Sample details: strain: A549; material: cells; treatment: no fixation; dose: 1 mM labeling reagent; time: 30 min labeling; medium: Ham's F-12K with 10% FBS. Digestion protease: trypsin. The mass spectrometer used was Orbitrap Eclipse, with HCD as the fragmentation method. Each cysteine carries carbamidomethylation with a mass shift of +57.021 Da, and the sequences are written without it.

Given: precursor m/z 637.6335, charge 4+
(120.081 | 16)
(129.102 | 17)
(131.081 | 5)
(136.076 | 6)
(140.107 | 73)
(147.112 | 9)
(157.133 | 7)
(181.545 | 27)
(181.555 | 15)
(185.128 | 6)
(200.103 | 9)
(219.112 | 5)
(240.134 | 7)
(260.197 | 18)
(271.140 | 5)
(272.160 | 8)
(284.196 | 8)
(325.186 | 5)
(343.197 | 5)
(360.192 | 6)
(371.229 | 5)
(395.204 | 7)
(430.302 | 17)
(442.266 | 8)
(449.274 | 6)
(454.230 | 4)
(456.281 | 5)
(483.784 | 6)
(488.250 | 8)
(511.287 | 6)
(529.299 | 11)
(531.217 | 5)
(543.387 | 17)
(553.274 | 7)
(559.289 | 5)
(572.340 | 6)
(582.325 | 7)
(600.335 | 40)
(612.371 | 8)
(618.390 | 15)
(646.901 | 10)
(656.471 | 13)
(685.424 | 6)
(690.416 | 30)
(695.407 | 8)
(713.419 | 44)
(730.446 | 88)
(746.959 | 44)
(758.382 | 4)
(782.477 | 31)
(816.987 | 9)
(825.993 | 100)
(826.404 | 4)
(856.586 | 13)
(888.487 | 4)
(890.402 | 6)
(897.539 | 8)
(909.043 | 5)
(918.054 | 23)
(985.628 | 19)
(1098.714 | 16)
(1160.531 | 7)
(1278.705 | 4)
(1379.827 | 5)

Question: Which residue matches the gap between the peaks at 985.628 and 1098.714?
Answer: The distance between the peaks is 113.086, which fits the residue mass of leucine or isoleucine (L/I), 113.084.

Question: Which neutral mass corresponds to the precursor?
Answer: M = (m/z − 1.00728) × 4 = 2546.505 Da.

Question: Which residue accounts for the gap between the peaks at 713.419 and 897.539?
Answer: A gap of 184.120 fits lysine (K) with propionylation, residue mass 184.121.

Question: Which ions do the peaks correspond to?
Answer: y1 at 147.11 | y2 at 260.20 | y4 at 430.30 | y5 at 543.39 | y6 at 656.47 | y8 at 856.59 | y9 at 985.63 | y10 at 1098.71 | y11²⁺ at 618.39 | y12²⁺ at 646.90 | y13 at 1379.83 | y13²⁺ at 690.42 | y14²⁺ at 746.96 | y15²⁺ at 782.48 | y16²⁺ at 825.99 | y17²⁺ at 918.05 | y17³⁺ at 612.37 | b3 at 371.23 | b4 at 442.27 | b5 at 529.30 | b6 at 600.34 | b7 at 713.42 | b8 at 897.54 | b8²⁺ at 449.27 | y1-H2O at 129.10 | y16-H2O²⁺ at 816.99 | y17-H2O²⁺ at 909.04 | b2-H2O at 240.13 | b5-H2O at 511.29 | b6-H2O at 582.33 | b7-H2O at 695.41 | b9-H2O²⁺ at 483.78 | b17-NH3²⁺ at 888.49 | a6 at 572.34 | a7 at 685.42 | int LA-CO at 157.13 | int LA at 185.13 | int K(prop)S at 272.16 | int ILG at 284.20 | int K(prop)SA-H2O at 325.19 | int K(prop)SA at 343.20 | int LSGH at 395.20 | int SALK(prop) at 456.28

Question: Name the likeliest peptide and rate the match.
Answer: KELASALK(prop)SALSGHLETVILGLLK
Probability: 90%

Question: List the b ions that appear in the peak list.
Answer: b3, b4, b5, b6, b7 and b8.

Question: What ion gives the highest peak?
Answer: The ion observed at m/z 825.993 is y16²⁺. It represents the last 16 residues (SALSGHLETVILGLLK), charge 2+.

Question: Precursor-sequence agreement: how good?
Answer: That is an error of +0.1 ppm, since the calculated m/z is 637.6335.

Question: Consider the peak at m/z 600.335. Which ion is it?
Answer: m/z 600.335 is labelled b6, which refers to the first 6 residues (KELASA), charge 1+.